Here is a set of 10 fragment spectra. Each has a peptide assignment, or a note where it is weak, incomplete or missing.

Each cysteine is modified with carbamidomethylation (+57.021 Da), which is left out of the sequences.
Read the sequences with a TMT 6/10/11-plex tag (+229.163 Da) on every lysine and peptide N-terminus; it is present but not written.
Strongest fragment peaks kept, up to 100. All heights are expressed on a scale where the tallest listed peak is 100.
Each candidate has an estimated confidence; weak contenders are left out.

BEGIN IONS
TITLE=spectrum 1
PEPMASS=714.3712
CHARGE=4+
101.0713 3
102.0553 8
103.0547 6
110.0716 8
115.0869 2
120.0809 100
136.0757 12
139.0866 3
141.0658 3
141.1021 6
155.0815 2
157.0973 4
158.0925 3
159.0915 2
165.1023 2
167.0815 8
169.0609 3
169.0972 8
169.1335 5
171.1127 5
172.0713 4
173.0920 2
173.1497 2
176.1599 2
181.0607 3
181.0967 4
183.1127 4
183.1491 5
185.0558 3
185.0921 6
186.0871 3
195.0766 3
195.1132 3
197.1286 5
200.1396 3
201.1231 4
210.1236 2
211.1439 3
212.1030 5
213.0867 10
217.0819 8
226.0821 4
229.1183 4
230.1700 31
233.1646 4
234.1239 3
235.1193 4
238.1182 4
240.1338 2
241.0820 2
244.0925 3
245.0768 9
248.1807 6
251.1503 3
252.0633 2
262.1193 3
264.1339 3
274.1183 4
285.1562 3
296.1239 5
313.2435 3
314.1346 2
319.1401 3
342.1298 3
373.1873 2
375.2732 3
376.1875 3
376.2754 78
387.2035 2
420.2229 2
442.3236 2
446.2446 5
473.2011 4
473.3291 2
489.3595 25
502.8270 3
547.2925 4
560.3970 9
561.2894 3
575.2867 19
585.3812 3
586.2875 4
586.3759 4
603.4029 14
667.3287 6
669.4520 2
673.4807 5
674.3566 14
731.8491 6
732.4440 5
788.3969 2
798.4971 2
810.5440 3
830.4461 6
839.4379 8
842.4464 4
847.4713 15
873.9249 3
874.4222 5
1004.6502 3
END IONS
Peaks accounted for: y_1 = 376.2754, y_2 = 489.3595, y_3 = 603.4029, y_4 = 732.4440, y_5 = 847.4713, b_1 = 473.2011, b_2 = 586.2875, b_4 = 839.4379, b_4 2+ = 420.2229, b_7 2+ = 561.2894, b_9 2+ = 667.3287, b_10 2+ = 731.8491, b_11 2+ = 788.3969, b_13 2+ = 873.9249, y_3-NH3 = 586.3759, y_5-NH3 = 830.4461, int. PA-CO = 141.1021, int. AN-CO = 158.0925, int. PA = 169.0972, int. IG = 171.1127, int. GN = 172.0713, int. LP-CO = 183.1491, int. PD-CO = 185.0921, int. AN = 186.0871, int. ID-CO = 201.1231, int. LP = 211.1439, int. NP = 212.1030, int. PD = 213.0867, int. DE-CO = 217.0819, int. EN-H2O = 226.0821, int. ID = 229.1183, int. NF-CO = 234.1239, int. EN = 244.0925, int. DE = 245.0768, int. NF = 262.1193, int. IGN = 285.1562, int. GNF = 319.1401, int. PDE = 342.1298, int. FID = 376.1875, imm E = 102.0553, imm F = 120.0809, imm Y = 136.0757, whole tag = 230.1700, b_13 2+ 13C = 874.4222
Proposed sequence: Y[Phospho]LPRPANPDEIGNFIDENLK as its M+1 isotope (prob. 98%)

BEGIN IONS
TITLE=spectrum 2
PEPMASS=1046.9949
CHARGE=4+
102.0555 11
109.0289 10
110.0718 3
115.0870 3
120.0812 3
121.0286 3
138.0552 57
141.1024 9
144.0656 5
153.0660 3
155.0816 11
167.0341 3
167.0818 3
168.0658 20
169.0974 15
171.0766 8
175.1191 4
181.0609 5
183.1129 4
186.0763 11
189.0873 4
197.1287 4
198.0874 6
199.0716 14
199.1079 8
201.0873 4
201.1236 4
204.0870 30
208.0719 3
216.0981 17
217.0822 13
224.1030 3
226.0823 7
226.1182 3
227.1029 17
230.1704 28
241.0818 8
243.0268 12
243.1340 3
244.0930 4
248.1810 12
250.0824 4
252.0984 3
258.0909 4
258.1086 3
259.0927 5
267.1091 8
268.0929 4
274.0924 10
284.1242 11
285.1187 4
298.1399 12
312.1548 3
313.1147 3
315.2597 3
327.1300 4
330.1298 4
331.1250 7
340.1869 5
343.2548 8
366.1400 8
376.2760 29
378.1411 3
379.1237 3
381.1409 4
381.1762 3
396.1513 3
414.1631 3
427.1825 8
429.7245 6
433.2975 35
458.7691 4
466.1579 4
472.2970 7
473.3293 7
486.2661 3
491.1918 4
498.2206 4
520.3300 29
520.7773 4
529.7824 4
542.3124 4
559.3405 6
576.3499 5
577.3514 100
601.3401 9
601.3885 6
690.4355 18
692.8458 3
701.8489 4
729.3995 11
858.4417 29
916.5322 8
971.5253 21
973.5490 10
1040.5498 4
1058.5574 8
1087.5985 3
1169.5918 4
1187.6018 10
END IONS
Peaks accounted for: no assignments
Proposed sequence: unassigned

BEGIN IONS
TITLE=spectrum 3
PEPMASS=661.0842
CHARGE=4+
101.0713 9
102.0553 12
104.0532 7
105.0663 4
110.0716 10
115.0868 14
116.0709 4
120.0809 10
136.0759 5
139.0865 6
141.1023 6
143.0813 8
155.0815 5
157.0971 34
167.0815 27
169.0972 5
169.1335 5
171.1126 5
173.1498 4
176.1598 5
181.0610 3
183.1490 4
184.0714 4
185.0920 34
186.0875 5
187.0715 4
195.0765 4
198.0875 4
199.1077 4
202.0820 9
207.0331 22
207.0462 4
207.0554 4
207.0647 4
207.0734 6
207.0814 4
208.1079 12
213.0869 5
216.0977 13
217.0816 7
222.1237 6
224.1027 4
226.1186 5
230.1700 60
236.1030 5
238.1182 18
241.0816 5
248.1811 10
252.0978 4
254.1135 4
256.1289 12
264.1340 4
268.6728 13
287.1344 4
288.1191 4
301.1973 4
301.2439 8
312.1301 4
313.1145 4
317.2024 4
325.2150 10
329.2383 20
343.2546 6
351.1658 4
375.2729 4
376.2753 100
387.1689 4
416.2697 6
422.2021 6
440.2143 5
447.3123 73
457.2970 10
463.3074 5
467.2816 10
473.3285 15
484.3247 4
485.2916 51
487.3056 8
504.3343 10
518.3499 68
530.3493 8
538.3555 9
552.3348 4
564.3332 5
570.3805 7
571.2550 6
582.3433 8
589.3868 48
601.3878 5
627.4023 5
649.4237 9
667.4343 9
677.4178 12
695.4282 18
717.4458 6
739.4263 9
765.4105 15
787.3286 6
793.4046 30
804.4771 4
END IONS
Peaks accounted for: no assignments
Proposed sequence: not identified

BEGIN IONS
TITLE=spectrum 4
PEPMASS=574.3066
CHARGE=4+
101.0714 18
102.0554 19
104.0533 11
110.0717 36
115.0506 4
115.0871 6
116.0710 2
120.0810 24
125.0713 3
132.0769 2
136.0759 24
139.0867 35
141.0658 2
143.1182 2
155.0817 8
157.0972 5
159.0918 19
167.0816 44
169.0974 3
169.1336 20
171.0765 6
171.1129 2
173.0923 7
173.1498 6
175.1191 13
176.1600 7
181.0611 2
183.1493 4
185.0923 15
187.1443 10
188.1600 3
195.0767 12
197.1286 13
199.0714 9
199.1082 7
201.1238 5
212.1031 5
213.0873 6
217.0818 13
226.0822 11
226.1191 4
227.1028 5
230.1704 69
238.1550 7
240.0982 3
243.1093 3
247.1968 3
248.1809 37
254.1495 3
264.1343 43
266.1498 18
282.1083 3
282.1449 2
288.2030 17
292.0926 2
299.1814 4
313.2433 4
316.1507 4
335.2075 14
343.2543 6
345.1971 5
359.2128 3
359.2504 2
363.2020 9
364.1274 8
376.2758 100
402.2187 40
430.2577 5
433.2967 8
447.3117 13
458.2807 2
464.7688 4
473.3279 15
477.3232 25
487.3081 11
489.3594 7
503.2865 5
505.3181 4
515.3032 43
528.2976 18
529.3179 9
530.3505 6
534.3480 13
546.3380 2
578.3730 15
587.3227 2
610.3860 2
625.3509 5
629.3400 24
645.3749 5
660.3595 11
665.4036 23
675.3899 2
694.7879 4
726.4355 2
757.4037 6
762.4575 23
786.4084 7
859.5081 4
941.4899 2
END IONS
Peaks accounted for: y_1 = 376.2758, y_2 = 477.3232, y_3 = 578.3730, y_4 = 665.4036, y_5 = 762.4575, y_6 = 859.5081, y_6 2+ = 430.2577, b_1 = 345.1971, b_2 = 402.2187, b_3 = 515.3032, b_4 = 629.3400, b_5 = 757.4037, y_1-NH3 = 359.2504, y_7-H3PO4 2+ = 464.7688, b_7-H2O = 941.4899, a_3 = 487.3081, int. PPS-H2O = 264.1343, int. PPS = 282.1449, int. PVS[Phospho] = 364.1274, imm Q = 101.0714, whole tag = 230.1704
Proposed sequence: DGLNQTTIPVS[Phospho]PPSTTK (prob. 60%) or DGLNQT[Phospho]TIPVSPPSTTK (prob. 25%) or DGLNQTT[Phospho]IPVSPPSTTK (prob. 10%)

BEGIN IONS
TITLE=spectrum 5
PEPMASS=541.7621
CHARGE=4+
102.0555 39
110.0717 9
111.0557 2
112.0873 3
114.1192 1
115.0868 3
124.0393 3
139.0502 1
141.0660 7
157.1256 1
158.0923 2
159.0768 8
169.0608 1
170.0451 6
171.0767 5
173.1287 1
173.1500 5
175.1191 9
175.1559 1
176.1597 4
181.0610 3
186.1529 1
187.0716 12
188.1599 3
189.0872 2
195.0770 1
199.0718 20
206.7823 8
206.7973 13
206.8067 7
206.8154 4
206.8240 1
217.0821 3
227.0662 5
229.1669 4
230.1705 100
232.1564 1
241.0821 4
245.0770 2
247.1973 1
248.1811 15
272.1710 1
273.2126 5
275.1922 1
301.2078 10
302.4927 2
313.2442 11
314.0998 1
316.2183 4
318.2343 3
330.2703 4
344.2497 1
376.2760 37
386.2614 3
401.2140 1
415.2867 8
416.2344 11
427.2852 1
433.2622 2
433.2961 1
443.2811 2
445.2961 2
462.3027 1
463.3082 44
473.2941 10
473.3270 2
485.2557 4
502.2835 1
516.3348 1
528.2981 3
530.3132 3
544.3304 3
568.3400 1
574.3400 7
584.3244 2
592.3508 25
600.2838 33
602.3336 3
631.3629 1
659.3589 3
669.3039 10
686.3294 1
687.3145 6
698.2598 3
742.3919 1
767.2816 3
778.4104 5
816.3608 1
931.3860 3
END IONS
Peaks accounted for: y_1 = 376.2760, y_2 = 463.3082, y_2 2+ = 232.1564, y_3 = 592.3508, y_5 = 778.4104, y_6 2+ = 568.3400, b_1 = 301.2078, b_2 = 416.2344, b_4 = 698.2598, y_2-H2O = 445.2961, y_3-H2O = 574.3400, b_3-H3PO4 = 485.2557, b_4-H3PO4 = 600.2838, b_5-H3PO4 = 687.3145, b_5-H2O = 767.2816, b_6-H3PO4 = 816.3608, b_7-H3PO4 = 931.3860, a_1 = 273.2126, int. DKG = 530.3132, int. KGE = 544.3304, int. EDK-H2O = 584.3244, int. EDK = 602.3336, int. EDKG = 659.3589, imm E = 102.0555, whole tag = 230.1705
Proposed sequence: ADS[Phospho]DSEDKGEESK (prob. 98%)

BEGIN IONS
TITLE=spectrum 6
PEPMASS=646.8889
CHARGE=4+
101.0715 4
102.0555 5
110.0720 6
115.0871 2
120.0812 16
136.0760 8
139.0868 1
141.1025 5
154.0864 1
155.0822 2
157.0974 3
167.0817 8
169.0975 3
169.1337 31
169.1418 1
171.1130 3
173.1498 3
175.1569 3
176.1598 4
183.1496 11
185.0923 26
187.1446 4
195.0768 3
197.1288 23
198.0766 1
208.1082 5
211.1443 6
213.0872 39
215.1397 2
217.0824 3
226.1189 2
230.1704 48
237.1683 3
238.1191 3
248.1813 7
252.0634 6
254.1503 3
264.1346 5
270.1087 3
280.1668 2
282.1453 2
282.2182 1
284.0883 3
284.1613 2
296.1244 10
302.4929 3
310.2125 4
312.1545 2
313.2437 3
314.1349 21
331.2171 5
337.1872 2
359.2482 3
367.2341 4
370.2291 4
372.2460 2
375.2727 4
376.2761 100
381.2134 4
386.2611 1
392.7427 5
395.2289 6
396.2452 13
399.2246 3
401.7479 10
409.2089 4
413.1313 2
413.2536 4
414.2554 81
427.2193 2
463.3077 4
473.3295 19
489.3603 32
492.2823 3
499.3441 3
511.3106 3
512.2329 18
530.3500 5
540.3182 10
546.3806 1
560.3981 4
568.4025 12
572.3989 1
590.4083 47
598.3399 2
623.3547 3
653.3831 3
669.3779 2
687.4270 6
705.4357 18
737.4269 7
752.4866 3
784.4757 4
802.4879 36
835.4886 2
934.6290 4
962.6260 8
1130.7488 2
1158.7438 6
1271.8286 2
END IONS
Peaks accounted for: y_1 = 376.2761, y_2 = 489.3603, y_3 = 590.4083, y_4 = 705.4357, y_5 = 802.4879, y_5 2+ = 401.7479, b_1 = 331.2171, b_2 = 512.2329, b_5 2+ = 540.3182, b_9 2+ = 737.4269, b_11 2+ = 835.4886, y_1-NH3 = 359.2482, y_3-H2O = 572.3989, y_4-H2O = 687.4270, y_5-H2O = 784.4757, y_5-H2O 2+ = 392.7427, b_2-H3PO4 = 414.2554, b_3-H3PO4 = 511.3106, b_7-H2O 2+ = 623.3547, int. PS-CO = 157.0974, int. PS-H2O = 167.0817, int. PV-CO = 169.1337, int. PL-CO = 183.1496, int. PS = 185.0923, int. TI-CO = 187.1446, int. PV = 197.1288, int. PL = 211.1443, int. PD = 213.0872, int. TI = 215.1397, int. DT = 217.0824, int. PSP-H2O = 264.1346, int. PSP = 282.1453, int. PDT-H2O = 296.1244, int. LPV = 310.2125, int. PDT = 314.1349, int. PSPL = 395.2289, int. IPDT = 427.2193, int. PSPLP = 492.2823, int. PLK = 568.4025, int. PLKPS = 752.4866, whole tag = 230.1704
Proposed sequence: TT[Phospho]PLKPSPLPVIPDTIK (prob. 95%)

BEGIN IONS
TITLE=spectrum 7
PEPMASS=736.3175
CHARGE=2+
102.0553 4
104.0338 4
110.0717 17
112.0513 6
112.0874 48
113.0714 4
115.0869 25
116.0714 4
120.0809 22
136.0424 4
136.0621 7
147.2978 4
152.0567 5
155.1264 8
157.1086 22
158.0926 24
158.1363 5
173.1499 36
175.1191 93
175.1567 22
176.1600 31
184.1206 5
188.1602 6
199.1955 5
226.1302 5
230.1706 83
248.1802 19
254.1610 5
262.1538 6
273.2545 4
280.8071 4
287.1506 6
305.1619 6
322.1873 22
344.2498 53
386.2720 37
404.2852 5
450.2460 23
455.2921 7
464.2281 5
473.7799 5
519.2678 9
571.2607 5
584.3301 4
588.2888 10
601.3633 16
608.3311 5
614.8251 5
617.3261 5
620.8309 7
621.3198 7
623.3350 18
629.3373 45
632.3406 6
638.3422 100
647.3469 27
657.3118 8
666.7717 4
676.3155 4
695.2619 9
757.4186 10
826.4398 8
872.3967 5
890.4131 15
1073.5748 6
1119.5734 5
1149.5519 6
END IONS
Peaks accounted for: y_1 = 175.1191, y_2 = 322.1873, y_3 = 450.2460, b_1 = 386.2720, b_3 = 601.3633, y_1-H2O = 157.1086, y_1-NH3 = 158.0926, y_2-NH3 = 305.1619, y_4-H3PO4 = 519.2678, b_2-H2O = 455.2921, b_3-NH3 = 584.3301, b_5-H3PO4 = 757.4186, imm R-NH3 = 112.0874, imm F = 120.0809, whole tag = 230.1706
Proposed sequence: RSQSS[Phospho]S[Phospho]QFR (prob. 75%) or RSQS[Phospho]SS[Phospho]QFR (prob. 20%)

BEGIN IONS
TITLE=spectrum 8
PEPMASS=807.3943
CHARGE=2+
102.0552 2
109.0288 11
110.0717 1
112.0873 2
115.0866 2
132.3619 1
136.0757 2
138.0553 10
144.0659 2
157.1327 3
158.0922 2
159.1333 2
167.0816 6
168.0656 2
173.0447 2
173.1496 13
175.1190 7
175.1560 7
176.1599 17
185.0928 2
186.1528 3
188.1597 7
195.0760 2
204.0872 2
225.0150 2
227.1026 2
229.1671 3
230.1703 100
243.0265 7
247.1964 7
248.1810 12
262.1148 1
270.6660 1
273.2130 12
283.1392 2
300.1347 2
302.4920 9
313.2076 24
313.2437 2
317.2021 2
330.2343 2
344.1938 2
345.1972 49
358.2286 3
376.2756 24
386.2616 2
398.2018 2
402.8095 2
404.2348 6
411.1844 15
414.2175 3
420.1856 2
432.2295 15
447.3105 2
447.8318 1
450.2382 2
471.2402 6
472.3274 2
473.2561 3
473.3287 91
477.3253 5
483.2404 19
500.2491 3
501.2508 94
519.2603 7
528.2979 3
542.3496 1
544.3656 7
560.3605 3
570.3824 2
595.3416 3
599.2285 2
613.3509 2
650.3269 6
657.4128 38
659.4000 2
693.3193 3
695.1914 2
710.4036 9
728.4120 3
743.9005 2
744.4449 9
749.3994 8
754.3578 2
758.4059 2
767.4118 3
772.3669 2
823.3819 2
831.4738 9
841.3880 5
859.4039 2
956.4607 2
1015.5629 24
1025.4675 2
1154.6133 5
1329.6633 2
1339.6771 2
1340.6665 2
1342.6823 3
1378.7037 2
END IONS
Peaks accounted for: y_1 = 376.2756, y_2 = 473.3287, y_3 = 560.3605, y_4 = 657.4128, y_5 = 744.4449, y_6 = 831.4738, y_8 = 1015.5629, b_1 = 345.1972, b_2 = 432.2295, b_3 = 599.2285, y_3-H2O = 542.3496, b_2-H2O = 414.2175, b_3-H3PO4 = 501.2508, b_6-H3PO4 = 772.3669, b_7-H3PO4 = 859.4039, b_8-H3PO4 = 956.4607, a_1 = 317.2021, a_2 = 404.2348, parent-H3PO4 2+ = 758.4059, int. PS-H2O = 167.0816, int. PS = 185.0928, whole tag = 230.1703
Proposed sequence: DSS[Phospho]PSSSPSPK (prob. 95%)

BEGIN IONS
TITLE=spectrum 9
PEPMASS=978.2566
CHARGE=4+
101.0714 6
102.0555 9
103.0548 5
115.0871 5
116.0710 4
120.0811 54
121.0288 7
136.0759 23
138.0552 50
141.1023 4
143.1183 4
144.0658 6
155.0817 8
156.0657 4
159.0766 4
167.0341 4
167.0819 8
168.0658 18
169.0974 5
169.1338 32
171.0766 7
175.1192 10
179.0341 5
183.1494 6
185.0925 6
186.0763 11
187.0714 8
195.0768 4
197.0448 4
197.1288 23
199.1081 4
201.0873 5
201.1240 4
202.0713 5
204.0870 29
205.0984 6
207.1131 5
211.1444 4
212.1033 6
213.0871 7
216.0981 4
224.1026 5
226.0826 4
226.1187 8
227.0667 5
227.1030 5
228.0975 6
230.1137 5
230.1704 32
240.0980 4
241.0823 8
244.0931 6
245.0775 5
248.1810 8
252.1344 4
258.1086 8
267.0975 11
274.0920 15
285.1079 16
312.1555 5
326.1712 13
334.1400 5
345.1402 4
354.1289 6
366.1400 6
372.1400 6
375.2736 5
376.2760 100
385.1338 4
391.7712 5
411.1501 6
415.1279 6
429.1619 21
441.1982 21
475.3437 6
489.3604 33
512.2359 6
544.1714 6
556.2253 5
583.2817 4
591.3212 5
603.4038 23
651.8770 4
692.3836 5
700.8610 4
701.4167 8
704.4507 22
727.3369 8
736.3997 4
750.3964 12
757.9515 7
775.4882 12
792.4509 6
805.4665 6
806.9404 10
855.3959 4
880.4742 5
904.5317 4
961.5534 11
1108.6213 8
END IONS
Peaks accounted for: no assignments
Proposed sequence: unknown

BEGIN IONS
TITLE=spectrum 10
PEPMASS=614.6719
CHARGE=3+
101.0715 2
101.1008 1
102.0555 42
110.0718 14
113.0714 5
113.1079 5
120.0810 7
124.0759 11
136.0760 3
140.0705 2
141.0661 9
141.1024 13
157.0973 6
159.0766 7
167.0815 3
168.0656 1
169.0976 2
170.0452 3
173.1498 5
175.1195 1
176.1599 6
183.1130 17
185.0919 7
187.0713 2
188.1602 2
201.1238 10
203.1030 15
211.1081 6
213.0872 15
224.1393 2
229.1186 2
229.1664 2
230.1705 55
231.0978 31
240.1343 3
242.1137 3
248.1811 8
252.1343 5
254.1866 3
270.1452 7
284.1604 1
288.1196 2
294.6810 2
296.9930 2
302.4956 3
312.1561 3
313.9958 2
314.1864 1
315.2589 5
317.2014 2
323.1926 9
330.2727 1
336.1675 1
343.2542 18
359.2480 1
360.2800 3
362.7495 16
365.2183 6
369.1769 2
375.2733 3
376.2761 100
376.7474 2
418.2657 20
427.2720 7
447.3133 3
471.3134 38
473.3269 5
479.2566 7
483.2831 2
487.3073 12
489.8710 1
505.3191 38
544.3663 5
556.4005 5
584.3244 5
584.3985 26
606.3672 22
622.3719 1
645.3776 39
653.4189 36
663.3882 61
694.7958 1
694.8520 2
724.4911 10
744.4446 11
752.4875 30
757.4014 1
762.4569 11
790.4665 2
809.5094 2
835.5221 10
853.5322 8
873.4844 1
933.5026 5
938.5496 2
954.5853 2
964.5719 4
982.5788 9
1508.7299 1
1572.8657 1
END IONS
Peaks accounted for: y_1 = 376.2761, y_2 = 505.3191, y_3 = 606.3672, y_4 = 663.3882, y_5 = 762.4569, b_1 = 343.2542, b_2 = 471.3134, b_3 = 584.3985, y_1-NH3 = 359.2480, y_2-H2O = 487.3073, y_3-H2O 2+ = 294.6810, y_4-H2O = 645.3776, y_4-H2O 2+ = 323.1926, y_5-H2O = 744.4446, y_6-H2O = 873.4844, b_4-H3PO4 = 653.4189, b_5-H3PO4 = 752.4875, b_6-H3PO4 = 853.5322, b_6-H2O = 933.5026, b_7-H3PO4 = 982.5788, a_1 = 315.2589, a_3 = 556.4005, int. GT-H2O = 141.0661, int. VG = 157.0973, int. GT = 159.0766, int. VT-H2O = 183.1130, int. VT = 201.1238, int. TE-CO = 203.1030, int. EV-H2O = 211.1081, int. TE-H2O = 213.0872, int. EV = 229.1186, int. TE = 231.0978, int. GTE = 288.1196, imm Q = 101.0715, imm E = 102.0555, whole tag = 230.1705
Proposed sequence: LQLS[Phospho]VTEVGTEK (prob. 99%)

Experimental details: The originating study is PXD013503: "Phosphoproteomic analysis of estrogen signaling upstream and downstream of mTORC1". Origin (species): Homo sapiens. Cells digested with trypsin, TMT-labelled, phosphopeptide-enriched and fractionated; LC-MS/MS on a Q Exactive. Analysis was carried out on Q Exactive.